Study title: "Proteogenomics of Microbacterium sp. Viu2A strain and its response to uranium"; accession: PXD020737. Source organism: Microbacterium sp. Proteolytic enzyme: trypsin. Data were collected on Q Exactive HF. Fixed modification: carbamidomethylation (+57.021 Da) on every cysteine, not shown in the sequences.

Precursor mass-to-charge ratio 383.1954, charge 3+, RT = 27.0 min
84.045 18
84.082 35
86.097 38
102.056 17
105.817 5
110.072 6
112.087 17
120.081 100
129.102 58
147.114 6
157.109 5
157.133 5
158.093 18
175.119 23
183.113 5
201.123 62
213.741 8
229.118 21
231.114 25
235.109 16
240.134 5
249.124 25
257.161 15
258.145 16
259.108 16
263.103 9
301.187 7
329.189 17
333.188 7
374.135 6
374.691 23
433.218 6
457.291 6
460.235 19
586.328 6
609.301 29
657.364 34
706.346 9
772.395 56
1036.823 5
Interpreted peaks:
m/z 84.045: imm E-H2O
m/z 84.082: imm K-NH3
m/z 102.056: imm E
m/z 112.087: imm R-NH3
m/z 120.081: imm F
m/z 129.102: y1-H2O
m/z 147.114: y1
m/z 201.123: a2
m/z 229.118: b2
m/z 235.109: internal-FD-CO
m/z 263.103: internal-FD
m/z 301.187: y3
m/z 329.189: y6++
m/z 457.291: y4
m/z 460.235: y8++
m/z 586.328: y5
m/z 657.364: y6
m/z 772.395: y7
Top candidate: VEFDAERGPK, high, 99%
Calculated monoisotopic mass: 1146.5669 Da
Error: -2.2 ppm
Explained intensity: 63%
Bond coverage: 7 of 9
Precursor neutral mass: 1146.564 Da
Order taken from the database: V1-E2, G8-P9